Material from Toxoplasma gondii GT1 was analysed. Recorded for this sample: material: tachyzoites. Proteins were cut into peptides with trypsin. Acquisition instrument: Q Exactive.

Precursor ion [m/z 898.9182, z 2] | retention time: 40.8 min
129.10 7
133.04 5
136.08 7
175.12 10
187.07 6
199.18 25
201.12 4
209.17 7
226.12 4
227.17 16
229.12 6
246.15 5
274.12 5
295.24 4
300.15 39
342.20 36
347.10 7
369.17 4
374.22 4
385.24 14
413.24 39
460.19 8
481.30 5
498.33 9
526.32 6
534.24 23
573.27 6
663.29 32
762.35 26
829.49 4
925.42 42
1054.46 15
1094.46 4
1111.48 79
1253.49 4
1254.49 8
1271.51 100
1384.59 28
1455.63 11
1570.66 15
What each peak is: 133.04 (C(cam) immonium); 136.08 (Y immonium); 175.12 (y1); 187.07 (int DA); 199.18 (a2); 201.12 (int LD-CO); 227.17 (b2); 229.12 (int LD); 246.15 (y2); 274.12 (int LC(+57.02)); 300.15 (int LDA); 342.20 (b3); 347.10 (int C(+57.02)GE); 374.22 (y3); 385.24 (a4); 413.24 (b4); 460.19 (int DALC(+57.02)); 498.33 (a5); 526.32 (b5); 534.24 (y4); 663.29 (y5); 762.35 (y6); 925.42 (y7); 1054.46 (y8); 1094.46 (y9-NH3); 1111.48 (y9); 1253.49 (y10-H2O); 1254.49 (y10-NH3); 1271.51 (y10); 1384.59 (y11); 1455.63 (y12); 1570.66 (y13)
Candidates, best first:
- LLDALC(+57.02)GEYVEC(+57.02)QAR - 0.99
Calculated monoisotopic mass: 1795.8233 Da
Mass error: -0.8 ppm
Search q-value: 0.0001
Source protein: Lysine--tRNA ligase (TGGT1_205710, A0A125YM18)
Protein positions: 500-514
Observed mass: 1795.822 Da